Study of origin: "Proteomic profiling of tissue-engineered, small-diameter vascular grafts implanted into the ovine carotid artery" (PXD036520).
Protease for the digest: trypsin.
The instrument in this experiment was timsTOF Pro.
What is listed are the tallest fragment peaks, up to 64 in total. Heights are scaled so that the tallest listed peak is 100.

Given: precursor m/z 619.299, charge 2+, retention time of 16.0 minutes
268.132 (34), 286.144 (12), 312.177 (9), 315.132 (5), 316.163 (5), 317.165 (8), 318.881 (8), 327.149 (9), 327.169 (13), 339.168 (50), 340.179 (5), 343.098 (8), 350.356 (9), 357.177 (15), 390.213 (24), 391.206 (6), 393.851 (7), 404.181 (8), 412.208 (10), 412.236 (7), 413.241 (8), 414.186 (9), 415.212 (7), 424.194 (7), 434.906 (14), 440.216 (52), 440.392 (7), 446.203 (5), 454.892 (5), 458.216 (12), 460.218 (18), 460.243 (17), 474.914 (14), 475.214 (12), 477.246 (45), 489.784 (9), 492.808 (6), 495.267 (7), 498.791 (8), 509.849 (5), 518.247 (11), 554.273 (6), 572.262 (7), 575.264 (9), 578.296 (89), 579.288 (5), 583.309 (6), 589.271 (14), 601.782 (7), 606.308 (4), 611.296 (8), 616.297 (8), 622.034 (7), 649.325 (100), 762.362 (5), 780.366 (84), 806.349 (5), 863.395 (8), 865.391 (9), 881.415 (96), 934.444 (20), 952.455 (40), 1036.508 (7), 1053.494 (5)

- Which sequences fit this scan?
  * (ac)-AATATMATSGSAR (confidence 99%)

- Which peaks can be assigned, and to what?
  b3-H2O = 268.132, b3 = 286.144, y3-NH3 = 316.163, b4-H2O = 339.168, b4 = 357.177, y4 = 390.213, b5-H2O = 440.216, b5 = 458.216, y5-NH3 = 460.218, y5 = 477.246, y11-H2O^2 = 518.247, y6 = 578.296, b6 = 589.271, y7 = 649.325, y8-H2O = 762.362, y8 = 780.366, y9-H2O = 863.395, y9 = 881.415, y10-H2O = 934.444, y10 = 952.455, y11 = 1053.494

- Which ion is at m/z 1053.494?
  Peak at m/z 1053.494, assigned y11: the last 11 residues (TATMATSGSAR), charge 1+.

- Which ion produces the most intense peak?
  The annotation at m/z 649.325 is y7, which stands for the last 7 residues (ATSGSAR), charge 1+.

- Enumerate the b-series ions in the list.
  b3, b4, b5 and b6.

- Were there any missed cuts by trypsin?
  No missed sites.